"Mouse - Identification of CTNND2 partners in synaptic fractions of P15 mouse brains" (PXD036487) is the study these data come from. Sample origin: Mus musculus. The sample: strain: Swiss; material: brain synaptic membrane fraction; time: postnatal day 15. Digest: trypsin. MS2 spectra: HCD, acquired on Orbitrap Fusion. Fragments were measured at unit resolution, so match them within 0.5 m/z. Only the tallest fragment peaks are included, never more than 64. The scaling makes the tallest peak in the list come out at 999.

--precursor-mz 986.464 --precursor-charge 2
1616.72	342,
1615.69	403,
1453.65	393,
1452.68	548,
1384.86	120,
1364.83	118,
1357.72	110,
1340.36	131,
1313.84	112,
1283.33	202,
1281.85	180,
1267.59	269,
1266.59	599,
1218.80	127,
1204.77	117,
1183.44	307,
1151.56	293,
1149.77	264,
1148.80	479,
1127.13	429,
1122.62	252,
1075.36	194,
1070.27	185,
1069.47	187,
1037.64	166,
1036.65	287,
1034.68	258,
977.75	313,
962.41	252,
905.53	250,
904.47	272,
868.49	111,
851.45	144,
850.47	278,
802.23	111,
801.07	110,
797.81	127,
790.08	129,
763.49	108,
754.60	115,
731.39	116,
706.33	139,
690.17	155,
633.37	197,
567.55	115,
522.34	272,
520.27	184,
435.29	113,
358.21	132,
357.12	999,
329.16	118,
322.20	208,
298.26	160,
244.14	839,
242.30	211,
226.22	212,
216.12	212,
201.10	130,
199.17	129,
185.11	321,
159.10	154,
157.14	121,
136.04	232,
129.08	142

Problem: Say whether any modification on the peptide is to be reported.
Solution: No reportable modification.

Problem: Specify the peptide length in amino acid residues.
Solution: Length: 15 residues.

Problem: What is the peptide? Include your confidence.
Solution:
- NEIYWDDWSQLSIFR (prob. 99%)

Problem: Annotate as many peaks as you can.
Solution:
  357.12 b3
  244.14 b2
  1266.59 y10
  1452.68 y11
  1615.69 y12
  1453.65 y11 iso1
  1616.72 y12 iso1
  977.75 precursor-H2O²⁺
  1151.56 y9
  1036.65 y8
  850.47 y7
  522.34 y4
  1267.59 y10 iso1
  136.04 imm(Y)
  226.22 b2-H2O
  216.12 a2
  322.20 y2
  520.27 b4
  1037.64 y8 iso1
  159.10 imm(W)
  851.45 y7 iso1
  706.33 b5
  358.21 b3 iso1
  157.14 y1-H2O
  329.16 a3
  435.29 y3
  763.49 y6

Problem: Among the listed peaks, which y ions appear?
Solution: y2, y3, y4, y6, y7, y8, y9, y10, y11 and y12.

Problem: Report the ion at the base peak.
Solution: m/z: 357.12 | Ion: b3 | Description: the first 3 residues (NEI), charge 1+